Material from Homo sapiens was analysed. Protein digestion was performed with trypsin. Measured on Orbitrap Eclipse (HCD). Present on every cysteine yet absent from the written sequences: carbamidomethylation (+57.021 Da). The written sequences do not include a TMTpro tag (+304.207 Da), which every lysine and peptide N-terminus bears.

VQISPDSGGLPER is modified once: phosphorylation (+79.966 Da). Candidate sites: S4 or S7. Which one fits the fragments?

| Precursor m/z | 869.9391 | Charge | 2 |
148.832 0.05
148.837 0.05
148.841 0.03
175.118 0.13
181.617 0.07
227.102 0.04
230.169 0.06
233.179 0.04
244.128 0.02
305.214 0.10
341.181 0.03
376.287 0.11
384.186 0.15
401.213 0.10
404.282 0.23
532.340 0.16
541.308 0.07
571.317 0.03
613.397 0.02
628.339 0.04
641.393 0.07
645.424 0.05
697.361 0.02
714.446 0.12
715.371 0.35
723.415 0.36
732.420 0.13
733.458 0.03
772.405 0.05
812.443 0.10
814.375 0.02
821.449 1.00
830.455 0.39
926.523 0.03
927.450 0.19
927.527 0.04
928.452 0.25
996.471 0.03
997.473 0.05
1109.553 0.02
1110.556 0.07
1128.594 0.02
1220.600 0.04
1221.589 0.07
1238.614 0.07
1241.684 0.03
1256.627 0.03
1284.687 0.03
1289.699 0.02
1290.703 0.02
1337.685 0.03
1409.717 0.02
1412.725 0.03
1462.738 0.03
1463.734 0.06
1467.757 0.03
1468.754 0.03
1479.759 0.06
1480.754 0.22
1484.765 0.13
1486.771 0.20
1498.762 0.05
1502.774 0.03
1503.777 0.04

S4 is the site: VQIS(+79.97)PDSGGLPER. Fits S4, not S7: y7 at 715.371 and y9 at 927.450.

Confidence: firm, 99%
Ions assigned: [(175.118, "y1"), (401.213, "y3"), (571.317, "y5"), (628.339, "y6"), (715.371, "y7"), (927.450, "y9"), (404.282, "b1"), (532.340, "b2"), (645.424, "b3"), (384.186, "y3-NH3"), (697.361, "y7-H2O"), (996.471, "y10-H3PO4"), (1109.553, "y11-H3PO4"), (714.446, "b4-H3PO4"), (926.523, "b6-H3PO4"), (376.287, "a1"), (305.214, "intact tag")]